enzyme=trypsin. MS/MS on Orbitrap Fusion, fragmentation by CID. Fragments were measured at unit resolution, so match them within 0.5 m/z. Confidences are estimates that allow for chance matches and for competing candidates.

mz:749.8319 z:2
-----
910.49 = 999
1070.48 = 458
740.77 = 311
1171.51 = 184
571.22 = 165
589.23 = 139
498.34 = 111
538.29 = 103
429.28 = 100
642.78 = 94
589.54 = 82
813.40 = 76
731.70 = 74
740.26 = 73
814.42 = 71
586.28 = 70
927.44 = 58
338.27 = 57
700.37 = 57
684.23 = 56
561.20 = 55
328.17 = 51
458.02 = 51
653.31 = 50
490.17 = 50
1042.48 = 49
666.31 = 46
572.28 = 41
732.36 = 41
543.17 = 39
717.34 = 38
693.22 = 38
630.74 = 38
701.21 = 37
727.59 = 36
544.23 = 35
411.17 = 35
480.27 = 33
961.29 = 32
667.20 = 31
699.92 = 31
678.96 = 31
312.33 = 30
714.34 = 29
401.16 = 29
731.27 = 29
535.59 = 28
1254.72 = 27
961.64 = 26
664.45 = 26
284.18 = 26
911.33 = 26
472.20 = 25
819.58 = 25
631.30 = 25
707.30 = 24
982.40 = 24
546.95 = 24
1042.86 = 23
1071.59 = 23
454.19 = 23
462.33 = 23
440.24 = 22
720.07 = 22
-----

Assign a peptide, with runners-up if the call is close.
1) VDLTC[+57.0215]PC[+57.0215]DSIYR (99%)

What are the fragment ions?
  328.17 b3
  338.27 y2
  411.17 b4-18
  429.28 b4
  538.29 y4
  571.22 b5-18
  586.28 y9(2+)
  589.23 b5
  642.78 y10(2+)
  653.31 y5
  700.37 y11(2+)
  740.77 p-18(2+)
  813.40 y6
  910.49 y7
  911.33 y7 isotope
  1070.48 y8
  1071.59 y8 isotope
  1171.51 y9

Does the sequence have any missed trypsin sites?
No missed sites.

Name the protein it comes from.
PSI domain-containing protein (AB1Y20_002843, A0AB34JA34), residues 2053 to 2064.